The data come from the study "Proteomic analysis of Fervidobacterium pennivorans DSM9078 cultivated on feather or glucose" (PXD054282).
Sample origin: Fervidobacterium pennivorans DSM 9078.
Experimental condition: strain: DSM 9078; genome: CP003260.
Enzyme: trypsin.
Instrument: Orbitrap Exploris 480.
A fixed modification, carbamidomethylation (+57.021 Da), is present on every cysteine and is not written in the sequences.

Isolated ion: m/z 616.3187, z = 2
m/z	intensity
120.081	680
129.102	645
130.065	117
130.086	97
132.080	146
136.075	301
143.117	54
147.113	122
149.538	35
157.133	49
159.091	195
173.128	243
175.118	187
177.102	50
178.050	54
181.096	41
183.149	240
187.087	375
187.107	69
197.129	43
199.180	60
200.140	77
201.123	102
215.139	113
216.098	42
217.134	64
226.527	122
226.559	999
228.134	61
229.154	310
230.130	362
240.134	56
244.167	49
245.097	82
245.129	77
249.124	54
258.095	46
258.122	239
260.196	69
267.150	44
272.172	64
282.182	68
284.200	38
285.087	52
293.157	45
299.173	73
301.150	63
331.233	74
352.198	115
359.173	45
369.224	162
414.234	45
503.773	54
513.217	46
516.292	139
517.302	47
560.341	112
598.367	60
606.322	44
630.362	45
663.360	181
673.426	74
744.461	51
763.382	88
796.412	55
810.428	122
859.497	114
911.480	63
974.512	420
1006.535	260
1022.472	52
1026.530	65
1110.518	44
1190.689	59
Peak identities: y1 +K = 147.113, y2 +L = 260.196, y3 +A = 331.233, y5 +TQ = 560.341, y6 +L = 673.426, y7 +A = 744.461, y8 +D = 859.497, y9 +D = 974.512, b2 +AW = 258.122, y1-18 = 129.102, y1-17 = 130.086, a2 = 230.130, immonium W = 159.091
Peptide: AWDDALTQALK - confident
Molecular formula: C55H86N14O18
Mass error: -1.3 ppm
Matched intensity: 26%
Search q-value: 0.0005
Protein: Carbohydrate ABC transporter substrate-binding protein, CUT1 family (Ferpe_1239, H9UCT4)
Residues: 30-40
Species: Fervidobacterium pennivorans
Neutral mass: 1230.623 Da
Specificity: one end was not made by the enzyme
Stretches of unproven order: A1-W2, T7-Q8